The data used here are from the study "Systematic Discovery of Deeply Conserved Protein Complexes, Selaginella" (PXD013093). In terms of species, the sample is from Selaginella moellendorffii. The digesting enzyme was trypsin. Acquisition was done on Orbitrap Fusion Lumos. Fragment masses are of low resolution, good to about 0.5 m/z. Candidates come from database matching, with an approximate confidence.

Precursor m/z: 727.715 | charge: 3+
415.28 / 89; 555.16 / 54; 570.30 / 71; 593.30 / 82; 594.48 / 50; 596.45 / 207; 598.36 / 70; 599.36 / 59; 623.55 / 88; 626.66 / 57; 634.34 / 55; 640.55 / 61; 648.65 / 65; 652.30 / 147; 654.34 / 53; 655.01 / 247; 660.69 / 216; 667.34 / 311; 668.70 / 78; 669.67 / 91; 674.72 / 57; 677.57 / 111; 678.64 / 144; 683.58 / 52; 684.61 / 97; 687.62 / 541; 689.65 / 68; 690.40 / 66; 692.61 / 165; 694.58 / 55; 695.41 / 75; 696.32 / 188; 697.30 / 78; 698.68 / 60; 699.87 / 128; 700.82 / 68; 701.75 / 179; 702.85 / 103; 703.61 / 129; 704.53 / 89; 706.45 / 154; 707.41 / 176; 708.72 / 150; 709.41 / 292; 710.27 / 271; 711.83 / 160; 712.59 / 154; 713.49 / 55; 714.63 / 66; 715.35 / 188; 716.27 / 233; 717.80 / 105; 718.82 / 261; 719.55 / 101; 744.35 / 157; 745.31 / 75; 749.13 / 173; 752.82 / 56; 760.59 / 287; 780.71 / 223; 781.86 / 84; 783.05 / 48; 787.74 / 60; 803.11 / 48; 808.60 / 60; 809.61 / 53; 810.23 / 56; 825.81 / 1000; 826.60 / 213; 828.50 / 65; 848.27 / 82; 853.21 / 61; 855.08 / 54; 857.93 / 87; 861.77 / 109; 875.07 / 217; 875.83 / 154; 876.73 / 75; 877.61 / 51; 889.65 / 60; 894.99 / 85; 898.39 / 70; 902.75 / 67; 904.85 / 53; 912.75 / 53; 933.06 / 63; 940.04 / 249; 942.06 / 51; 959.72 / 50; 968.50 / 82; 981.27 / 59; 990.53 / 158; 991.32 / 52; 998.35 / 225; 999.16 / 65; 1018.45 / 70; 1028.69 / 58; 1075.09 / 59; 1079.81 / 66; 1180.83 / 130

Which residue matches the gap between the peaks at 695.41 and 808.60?
Peak-to-peak difference 113.19; matches leucine or isoleucine (L/I), residue mass 113.08.

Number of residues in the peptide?
Number of residues: 21.

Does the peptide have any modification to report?
None.

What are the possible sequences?
SDTEVYIAGHNTLLAHAAAVK
Probability: 99%

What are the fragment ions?
415.28: b4-H2O
596.45: y6
623.55: y12++
652.30: y13++
660.69: y19+++
667.34: y7
687.62: y14++
695.41: b6
701.75: b13++
744.35: y15++
749.13: b14-H2O++
780.71: y8
781.86: y8 13C
808.60: b7
825.81: y16++
875.07: y17++
933.06: b18++
968.50: b19++

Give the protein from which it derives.
beta-glucosidase (SELMODRAFT_151109, D8RYS2), residues 215 to 235.

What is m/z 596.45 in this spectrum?
m/z 596.45 is labelled y6, which refers to the last 6 residues (HAAAVK), charge 1+.

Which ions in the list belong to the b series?
b6, b7, b13, b18 and b19.

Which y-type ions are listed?
y6, y7, y8, y12, y13, y14, y15, y16, y17 and y19.